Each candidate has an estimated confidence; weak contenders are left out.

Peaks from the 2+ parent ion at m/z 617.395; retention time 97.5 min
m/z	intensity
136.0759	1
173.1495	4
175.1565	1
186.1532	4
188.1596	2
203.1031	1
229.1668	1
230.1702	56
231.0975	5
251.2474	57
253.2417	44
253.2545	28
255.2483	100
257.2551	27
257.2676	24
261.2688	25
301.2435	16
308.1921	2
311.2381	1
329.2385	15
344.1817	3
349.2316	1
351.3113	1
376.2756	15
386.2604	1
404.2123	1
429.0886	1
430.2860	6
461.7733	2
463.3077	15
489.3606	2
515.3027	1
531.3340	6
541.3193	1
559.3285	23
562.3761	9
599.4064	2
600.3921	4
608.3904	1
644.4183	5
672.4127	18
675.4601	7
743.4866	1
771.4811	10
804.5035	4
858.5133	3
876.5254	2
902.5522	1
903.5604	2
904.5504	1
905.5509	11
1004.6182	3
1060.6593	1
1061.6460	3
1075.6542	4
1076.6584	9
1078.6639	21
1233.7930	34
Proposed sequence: (tmt)-VTELVSK(tmt)
Posterior probability: 99%
Mods: a TMT 6/10/11-plex tag on the N-terminus and a TMT 6/10/11-plex tag on K7
Theoretical neutral mass: 1232.7746 Da
Bond coverage: 6 of 6
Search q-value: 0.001
Taxon: Cyprinodon variegatus
Measured neutral mass: 1232.775 Da
Order not fixed by the main ion series: none
Assignments: tag ion (230.17); a1 (301.24); b1 (329.24); int. TEL (344.18); y1 (376.28); b2 (430.29); y2 (463.31); a3 (531.33); b3-H2O (541.32); b3 (559.33); y3 (562.38); parent-H2O^2 (608.39); a4 (644.42); b4 (672.41); y4 (675.46); a5 (743.49); b5 (771.48); y5 (804.50); b6 (858.51); y6 (905.55)

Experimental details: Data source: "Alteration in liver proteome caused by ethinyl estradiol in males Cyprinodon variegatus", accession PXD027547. The sample was taken from Cyprinodon variegatus. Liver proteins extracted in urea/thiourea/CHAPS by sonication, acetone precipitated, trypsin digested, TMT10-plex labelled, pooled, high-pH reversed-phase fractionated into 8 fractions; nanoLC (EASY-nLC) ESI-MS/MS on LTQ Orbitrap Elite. Recorded for this sample: run type: fraction series; material: liver; sex: male; TMT mix: 5 ethinyl estradiol 100 ng/L pools and 5 solvent control (DMSO) pools; time: 7 days exposure. The protease here was trypsin. Spectrometer: LTQ Orbitrap Elite.